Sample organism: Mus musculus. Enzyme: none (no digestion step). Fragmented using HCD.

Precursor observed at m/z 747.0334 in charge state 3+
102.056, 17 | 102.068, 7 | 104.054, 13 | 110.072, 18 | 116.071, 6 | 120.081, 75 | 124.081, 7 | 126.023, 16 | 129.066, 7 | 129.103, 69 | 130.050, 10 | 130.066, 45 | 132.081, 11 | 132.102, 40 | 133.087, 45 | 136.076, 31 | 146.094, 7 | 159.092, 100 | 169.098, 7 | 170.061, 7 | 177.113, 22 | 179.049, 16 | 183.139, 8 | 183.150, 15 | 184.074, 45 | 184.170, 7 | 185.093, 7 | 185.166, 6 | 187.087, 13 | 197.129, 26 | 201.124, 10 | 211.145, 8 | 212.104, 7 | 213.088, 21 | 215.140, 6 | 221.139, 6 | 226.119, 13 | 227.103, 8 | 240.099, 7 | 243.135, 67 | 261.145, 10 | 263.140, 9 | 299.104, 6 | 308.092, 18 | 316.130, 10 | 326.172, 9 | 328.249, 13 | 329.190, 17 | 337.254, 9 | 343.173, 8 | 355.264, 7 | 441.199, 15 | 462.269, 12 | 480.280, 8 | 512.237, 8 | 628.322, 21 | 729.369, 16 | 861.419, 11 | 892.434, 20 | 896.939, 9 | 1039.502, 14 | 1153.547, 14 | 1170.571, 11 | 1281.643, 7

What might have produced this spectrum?
DARWVTYFNKPDIDAWEL
Confidence in the match: 0.99

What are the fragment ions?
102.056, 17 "Imm-E" | 102.068, 7 "?" | 104.054, 13 "?" | 110.072, 18 "?" | 116.071, 6 "?" | 120.081, 75 "Imm-F" | 124.081, 7 "?" | 126.023, 16 "?" | 129.066, 7 "?" | 129.103, 69 "?" | 130.050, 10 "?" | 130.066, 45 "?" | 132.081, 11 "?" | 132.102, 40 "y1" | 133.087, 45 "?" | 136.076, 31 "Imm-Y" | 146.094, 7 "?" | 159.092, 100 "Imm-W" | 169.098, 7 "?" | 170.061, 7 "?" | 177.113, 22 "?" | 179.049, 16 "?" | 183.139, 8 "?" | 183.150, 15 "?" | 184.074, 45 "?" | 184.170, 7 "?" | 185.093, 7 "?" | 185.166, 6 "?" | 187.087, 13 "?" | 197.129, 26 "?" | 201.124, 10 "?" | 211.145, 8 "?" | 212.104, 7 "?" | 213.088, 21 "?" | 215.140, 6 "?" | 221.139, 6 "?" | 226.119, 13 "?" | 227.103, 8 "?" | 240.099, 7 "?" | 243.135, 67 "y2-18" | 261.145, 10 "y2" | 263.140, 9 "?" | 299.104, 6 "?" | 308.092, 18 "?" | 316.130, 10 "?" | 326.172, 9 "internal PDI" | 328.249, 13 "?" | 329.190, 17 "?" | 337.254, 9 "?" | 343.173, 8 "b3" | 355.264, 7 "?" | 441.199, 15 "internal PDID" | 462.269, 12 "?" | 480.280, 8 "?" | 512.237, 8 "internal PDIDA" | 628.322, 21 "b5" | 729.369, 16 "b6" | 861.419, 11 "b14^2" | 892.434, 20 "b7" | 896.939, 9 "b15^2" | 1039.502, 14 "b8" | 1153.547, 14 "b9" | 1170.571, 11 "?" | 1281.643, 7 "b10"

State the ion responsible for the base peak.
At m/z 159.092 the ion is Imm-W, which denotes the immonium ion of tryptophan.

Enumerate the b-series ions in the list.
b3, b5, b6, b7, b8, b9, b10, b14 and b15.